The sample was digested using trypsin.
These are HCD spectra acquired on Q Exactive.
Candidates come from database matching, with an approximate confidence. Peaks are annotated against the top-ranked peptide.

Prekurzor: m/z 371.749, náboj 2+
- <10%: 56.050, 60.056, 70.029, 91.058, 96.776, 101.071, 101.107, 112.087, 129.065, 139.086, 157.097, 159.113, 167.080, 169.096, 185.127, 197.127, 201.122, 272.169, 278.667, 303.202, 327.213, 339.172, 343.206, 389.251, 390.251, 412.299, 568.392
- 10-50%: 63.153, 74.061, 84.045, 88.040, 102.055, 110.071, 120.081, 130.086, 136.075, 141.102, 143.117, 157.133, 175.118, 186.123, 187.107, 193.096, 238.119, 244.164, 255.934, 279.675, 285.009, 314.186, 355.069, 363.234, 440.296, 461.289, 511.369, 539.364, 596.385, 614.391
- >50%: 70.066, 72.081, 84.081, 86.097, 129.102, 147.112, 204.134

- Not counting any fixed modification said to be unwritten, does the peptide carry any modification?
  The answer is no.

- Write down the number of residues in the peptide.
  Residue count: 7.

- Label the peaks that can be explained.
  72.08 = immonium V; 84.08 = immonium K-NH3; 86.10 = immonium L/I; 101.11 = immonium K; 112.09 = immonium R-NH3; 129.10 = y_1-H2O; 130.09 = y_1-NH3; 147.11 = y_1; 186.12 = y_2-H2O; 187.11 = y_2-NH3; 204.13 = y_2; 244.16 = y_5^2+; 303.20 = y_3; 327.21 = b_3; 363.23 = prec-NH3^2+; 412.30 = a_4; 440.30 = b_4; 511.37 = a_5; 539.36 = b_5; 568.39 = a_6; 596.39 = b_6

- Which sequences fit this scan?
  1. RVALVGK (strong, 90%)

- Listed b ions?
  b3, b4, b5 and b6.

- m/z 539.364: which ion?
  The identity of the m/z 539.364 peak is b_5: the first 5 residues (RVALV), charge 1+.